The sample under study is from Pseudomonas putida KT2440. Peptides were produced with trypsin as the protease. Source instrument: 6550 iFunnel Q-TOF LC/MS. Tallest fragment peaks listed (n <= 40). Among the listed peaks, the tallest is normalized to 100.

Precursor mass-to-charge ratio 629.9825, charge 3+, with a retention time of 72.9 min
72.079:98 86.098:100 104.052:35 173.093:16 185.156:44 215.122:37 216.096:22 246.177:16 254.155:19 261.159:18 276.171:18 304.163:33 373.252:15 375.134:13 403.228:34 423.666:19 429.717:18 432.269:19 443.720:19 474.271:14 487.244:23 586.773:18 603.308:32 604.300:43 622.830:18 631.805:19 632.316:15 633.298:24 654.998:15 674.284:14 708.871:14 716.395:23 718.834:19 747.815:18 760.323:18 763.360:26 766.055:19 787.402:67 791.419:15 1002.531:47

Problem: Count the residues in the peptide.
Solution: 17 residues.

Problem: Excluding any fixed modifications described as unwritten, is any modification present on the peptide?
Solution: No modifications to list.

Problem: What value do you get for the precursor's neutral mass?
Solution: That works out to 1886.926 Da: (m/z − 1.00728) × 3.

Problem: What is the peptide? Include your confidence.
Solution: MENLDALVSQALEAVER (0.99)

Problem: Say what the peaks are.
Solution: imm(L/I) 86.098 | imm(V) 72.079 | y9 1002.531 | imm(M) 104.052 | y3 403.228 | y2 304.163 | y5 603.308 | y6 716.395 | SQ internal 216.096 | y4 474.271 | b6 674.284 | b3 375.134